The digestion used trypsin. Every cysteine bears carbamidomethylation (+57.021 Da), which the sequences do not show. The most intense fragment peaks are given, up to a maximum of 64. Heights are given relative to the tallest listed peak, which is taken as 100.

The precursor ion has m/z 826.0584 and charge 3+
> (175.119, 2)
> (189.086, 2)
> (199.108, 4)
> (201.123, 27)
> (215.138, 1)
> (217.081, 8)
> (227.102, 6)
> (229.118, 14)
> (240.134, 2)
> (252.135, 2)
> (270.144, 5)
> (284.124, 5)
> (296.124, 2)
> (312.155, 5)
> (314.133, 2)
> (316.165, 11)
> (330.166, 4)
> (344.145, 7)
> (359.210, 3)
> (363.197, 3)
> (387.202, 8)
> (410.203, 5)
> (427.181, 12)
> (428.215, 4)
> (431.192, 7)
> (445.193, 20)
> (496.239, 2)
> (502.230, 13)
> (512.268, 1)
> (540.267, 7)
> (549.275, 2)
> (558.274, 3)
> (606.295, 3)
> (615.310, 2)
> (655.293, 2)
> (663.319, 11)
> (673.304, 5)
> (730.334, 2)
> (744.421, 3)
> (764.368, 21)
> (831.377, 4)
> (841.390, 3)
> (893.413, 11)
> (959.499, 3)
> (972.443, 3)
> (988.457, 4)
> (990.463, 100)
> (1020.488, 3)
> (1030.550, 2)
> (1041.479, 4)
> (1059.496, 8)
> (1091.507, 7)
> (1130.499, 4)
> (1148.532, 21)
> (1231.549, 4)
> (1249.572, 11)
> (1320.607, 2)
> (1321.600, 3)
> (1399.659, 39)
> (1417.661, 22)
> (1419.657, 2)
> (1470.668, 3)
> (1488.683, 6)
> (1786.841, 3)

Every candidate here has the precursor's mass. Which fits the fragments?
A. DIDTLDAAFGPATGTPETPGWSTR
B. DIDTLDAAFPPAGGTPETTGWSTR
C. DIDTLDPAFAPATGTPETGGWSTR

Best fit: C
Matched fragment ions of the b and y series: 9 for A, 13 for B and 22 for C.

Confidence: 99%
Marked peaks: 175.119 y1 | 189.086 int ST | 199.108 int TP | 201.123 a2 | 215.138 int TL | 217.081 int DT | 227.102 int PE | 229.118 b2 | 240.134 int APA | 252.135 int PAT-H2O | 270.144 int PAT | 284.124 int DPA | 312.155 int IDT-H2O | 316.165 int PAF | 330.166 int IDT | 344.145 b3 | 363.197 y3 | 387.202 int PAFA | 427.181 b4-H2O | 428.215 int PATGT | 431.192 int DPAF | 445.193 b4 | 540.267 b5-H2O | 549.275 y4 | 558.274 b5 | 606.295 y5 | 655.293 b6-H2O | 663.319 y6 | 673.304 b6 | 764.368 y7 | 841.390 b8 | 893.413 y8 | 972.443 y9-H2O | 988.457 b9 | 990.463 y9 | 1041.479 b10-H2O | 1059.496 b10 | 1091.507 y10 | 1148.532 y11 | 1231.549 y12-H2O | 1249.572 y12 | 1320.607 y13 | 1321.600 y13 isotope | 1399.659 y14-H2O | 1417.661 y14 | 1470.668 y15-H2O | 1488.683 y15 | 1786.841 y18-NH3